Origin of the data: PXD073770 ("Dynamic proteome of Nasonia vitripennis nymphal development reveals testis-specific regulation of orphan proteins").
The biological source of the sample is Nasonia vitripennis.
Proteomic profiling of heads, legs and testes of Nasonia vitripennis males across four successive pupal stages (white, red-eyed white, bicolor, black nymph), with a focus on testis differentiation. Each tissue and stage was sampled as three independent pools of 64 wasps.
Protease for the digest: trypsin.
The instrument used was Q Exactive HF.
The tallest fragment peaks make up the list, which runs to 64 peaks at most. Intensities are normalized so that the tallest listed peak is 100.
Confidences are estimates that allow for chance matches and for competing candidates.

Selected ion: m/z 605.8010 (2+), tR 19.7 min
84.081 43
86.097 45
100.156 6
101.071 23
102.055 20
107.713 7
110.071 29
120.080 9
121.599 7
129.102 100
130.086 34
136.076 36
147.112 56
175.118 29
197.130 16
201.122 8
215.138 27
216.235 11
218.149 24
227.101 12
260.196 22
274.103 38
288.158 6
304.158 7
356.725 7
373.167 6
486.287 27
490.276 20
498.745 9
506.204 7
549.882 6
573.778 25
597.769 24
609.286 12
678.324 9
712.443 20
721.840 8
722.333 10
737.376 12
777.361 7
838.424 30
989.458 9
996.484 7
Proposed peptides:
1) SGEVTKFDEAK - almost certain, 99%
PTMs: none
Elemental formula: C52H83N13O20
Calculated mass: 1209.5877 Da
Mass error: -0.2 ppm
Explained intensity: 45%
Cleavages seen: 6 of 10
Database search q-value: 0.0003
Source protein: UPF3 domain-containing protein (A0A7M7IUC1)
Species: Nasonia vitripennis
Neutral mass: 1209.587 Da
Stretches of unproven order: S1-E3, F7-E9
Fragment assignments: 129.102 = y1-H2O+; 147.112 = y1+; 84.081 = Imm-K-NH3; 274.103 = b3+; 130.086 = y1-NH3+; 838.424 = y7+; 218.149 = y2+; 102.055 = Imm-E; 737.376 = y6+; 609.286 = y5+; 120.080 = Imm-F; 201.122 = y2-NH3+; 373.167 = b4+